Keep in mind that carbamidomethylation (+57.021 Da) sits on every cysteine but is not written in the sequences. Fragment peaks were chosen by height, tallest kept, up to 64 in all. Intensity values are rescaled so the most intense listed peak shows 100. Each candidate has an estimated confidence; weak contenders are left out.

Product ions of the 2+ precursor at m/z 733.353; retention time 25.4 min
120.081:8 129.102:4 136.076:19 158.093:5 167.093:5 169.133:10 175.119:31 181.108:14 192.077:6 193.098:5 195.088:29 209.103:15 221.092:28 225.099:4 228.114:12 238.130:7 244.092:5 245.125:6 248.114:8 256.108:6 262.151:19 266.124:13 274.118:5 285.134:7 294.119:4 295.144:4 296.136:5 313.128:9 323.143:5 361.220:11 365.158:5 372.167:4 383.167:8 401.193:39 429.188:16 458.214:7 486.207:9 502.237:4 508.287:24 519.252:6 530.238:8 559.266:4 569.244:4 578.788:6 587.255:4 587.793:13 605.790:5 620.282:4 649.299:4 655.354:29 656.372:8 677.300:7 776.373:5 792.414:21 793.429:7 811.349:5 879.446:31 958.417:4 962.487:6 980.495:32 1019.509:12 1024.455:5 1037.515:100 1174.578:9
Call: YGAHGTSHFFVSR (99%)
Intensity explained: 82%
Backbone bonds with an ion: 11 of 12
Order taken from the database: Y1-G2
Fragment ions:
| m/z | ion |
|---|---|
| 120.081 | imm. F |
| 136.076 | imm. Y |
| 158.093 | y1-NH3 |
| 167.093 | int(HG-CO) |
| 175.119 | y1 |
| 181.108 | int(AH-CO) |
| 193.098 | a2 |
| 195.088 | int(HG) |
| 209.103 | int(AH) |
| 221.092 | b2 |
| 225.099 | int(SH) |
| 245.125 | y2-NH3 |
| 262.151 | y2 |
| 266.124 | int(GAH) |
| 274.118 | b3-H2O |
| 285.134 | int(HF) |
| 295.144 | int(FF) |
| 296.136 | int(HGT) |
| 323.143 | int(GAHG) |
| 361.220 | y3 |
| 372.167 | int(SHF) |
| 383.167 | int(HGTS) |
| 401.193 | a4 |
| 429.188 | b4 |
| 458.214 | a5 |
| 486.207 | b5 |
| 508.287 | y4 |
| 569.244 | b6-H2O |
| 578.788 | y10-H2O++ |
| 587.255 | b6 |
| 587.793 | y10++ |
| 655.354 | y5 |
| 792.414 | y6 |
| 811.349 | b8 |
| 879.446 | y7 |
| 958.417 | b9 |
| 962.487 | y8-H2O |
| 980.495 | y8 |
| 1019.509 | y9-H2O |
| 1037.515 | y9 |
| 1174.578 | y10 |

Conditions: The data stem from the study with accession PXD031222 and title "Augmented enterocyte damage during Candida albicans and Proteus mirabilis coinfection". Species in the dataset: Candida albicans and Proteus mirabilis HI4320. Peptides were produced with trypsin as the protease. MS/MS acquired on Q Exactive HF.